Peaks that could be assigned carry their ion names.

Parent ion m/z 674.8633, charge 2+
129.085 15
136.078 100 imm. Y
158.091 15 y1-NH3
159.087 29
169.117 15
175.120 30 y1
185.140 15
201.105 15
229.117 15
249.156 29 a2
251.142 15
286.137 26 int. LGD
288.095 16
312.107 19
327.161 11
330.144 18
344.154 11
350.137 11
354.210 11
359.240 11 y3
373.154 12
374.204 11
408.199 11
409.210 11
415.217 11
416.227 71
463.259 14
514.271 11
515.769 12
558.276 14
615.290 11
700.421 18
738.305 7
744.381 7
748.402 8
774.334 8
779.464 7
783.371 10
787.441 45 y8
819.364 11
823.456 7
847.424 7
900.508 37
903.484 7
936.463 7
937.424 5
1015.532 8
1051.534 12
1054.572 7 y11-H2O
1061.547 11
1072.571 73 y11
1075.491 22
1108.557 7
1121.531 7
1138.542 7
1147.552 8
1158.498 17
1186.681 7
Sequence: YLGDLSGGQVIAR
Probability correct: 90%
Theoretical neutral mass: 1347.7147 Da
Precursor error: -1.9 ppm
Matched intensity: 34%
Taxon: Corynebacterium glutamicum
Order not shown by the fragments: Y1-L2, G3-L5, S6-V10, I11-A12

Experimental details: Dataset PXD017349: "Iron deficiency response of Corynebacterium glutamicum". Organism: Corynebacterium glutamicum ATCC 13032. Protease used: trypsin. Instrument | TripleTOF 6600.